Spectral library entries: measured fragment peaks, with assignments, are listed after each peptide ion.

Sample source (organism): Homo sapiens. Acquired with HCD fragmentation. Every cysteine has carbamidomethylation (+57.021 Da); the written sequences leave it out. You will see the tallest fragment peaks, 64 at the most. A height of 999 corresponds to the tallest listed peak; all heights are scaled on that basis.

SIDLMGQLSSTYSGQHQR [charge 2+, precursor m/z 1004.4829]
173.128   267 = a(2)
175.119   252 = y(1)
201.123   262 = b(2)
226.118   86
229.117   98 = internal ID
316.149   902 = b(3)
325.186   82
343.231   87
401.238   99 = a(4)
429.233   386 = b(4)
440.234   97 = y(3)
518.241   555
560.279   75 = b(5)
565.238   91
617.299   106 = b(6)
625.316   177 = y(5)
628.248   70
629.234   69
633.825   82
646.261   164
681.869   263
712.346   409 = y(6)
724.843   159 = y(13)++
734.434   72
745.355   90 = b(7)
785.437   80
847.399   89
865.414   91
875.402   211 = y(7)
891.416   72
904.414   73 = y(16)++
924.440   74
954.995   619
965.990   84
967.464   71
976.450   240 = y(8)
977.473   175
995.525   77
995.971   150 = parent-NH3++
998.528   198
1006.529   350
1007.549   75
1058.611   77
1063.477   435 = y(9)
1145.637   70
1150.516   942 = y(10)
1168.612   189
1170.616   162
1171.608   215
1196.600   84
1197.645   317
1263.611   483 = y(11)
1265.652   211
1286.562   444
1287.604   363
1288.589   101
1332.699   161
1350.679   139
1362.732   999
1371.625   76
1391.708   279
1433.748   90
1448.693   610 = y(13)
1579.733   253 = y(14)
Est. probability: 99%

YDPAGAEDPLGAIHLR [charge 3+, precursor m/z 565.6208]
120.081   396
129.066   69 = internal AG
129.102   171
136.076   539 = immonium Y
141.102   202 = internal PA-CO
143.118   83
147.112   86
155.081   69
169.097   179 = internal PA
173.092   84 = internal AE-CO
173.128   281
175.119   210 = y(1)
183.149   101
185.165   145
187.144   60
201.087   101 = internal AE
201.123   201
213.087   59 = internal DP
213.159   68
215.139   81
217.136   66
226.118   115 = internal PAG
229.129   58
233.092   132
251.102   177 = a(2)
251.148   71 = internal IH
272.171   97
279.097   131 = b(2)
288.203   80 = y(2)
297.155   88 = internal PAGA
319.642   102
333.706   103 = y(6)++
425.261   211 = y(3)
426.198   121 = internal PAGAE
438.774   299 = y(8)++
457.251   415
472.925   146 = y(14)+++
495.219   80
520.232   67
523.214   70
538.346   178 = y(4)
541.225   552 = internal PAGAED
609.383   129 = y(5)
624.838   150 = y(12)++
638.277   75
660.357   104 = y(13)++
663.329   69
666.404   999 = y(6)
689.368   62
690.927   71
702.337   122
708.883   121 = y(14)++
779.489   157 = y(7)
786.486   60
802.461   63
817.366   315
876.540   611 = y(8)
879.418   65
885.554   63
916.478   76
930.451   113
991.567   153 = y(9)
1120.613   70 = y(10)
1248.666   70 = y(12)
Est. probability: 99%

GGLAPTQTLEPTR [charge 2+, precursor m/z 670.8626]
171.113   46 = internal GL
175.119   12 = y(1)
183.113   10
199.108   41 = internal PT
200.140   32 = a(3)
228.134   454 = b(3)
254.149   33
271.176   121 = a(4)
272.172   29
299.171   103 = b(4)
309.156   39 = internal PTQ-H2O
327.165   45 = internal PTQ
356.192   29 = y(3)-NH3
361.027   10
368.227   14
373.219   184 = y(3)
410.204   14
413.723   31 = y(7)-H2O++
422.729   15 = y(7)++
428.213   14 = internal PTQT
464.249   25 = y(8)-H2O++
502.261   121 = y(4)
512.775   59 = y(9)-H2O++
513.768   23
521.780   321 = y(9)++
548.293   15 = y(10)-H2O++
557.298   88 = y(10)++
615.345   95 = y(5)
652.332   10
698.383   10 = y(6)-H2O
716.392   185 = y(6)
826.440   15 = y(7)-H2O
827.430   31 = y(7)-NH3
844.452   142 = y(7)
945.499   140 = y(8)
955.485   38
1024.544   50 = y(9)-H2O
1042.552   999 = y(9)
1113.593   69 = y(10)
Est. probability: 99%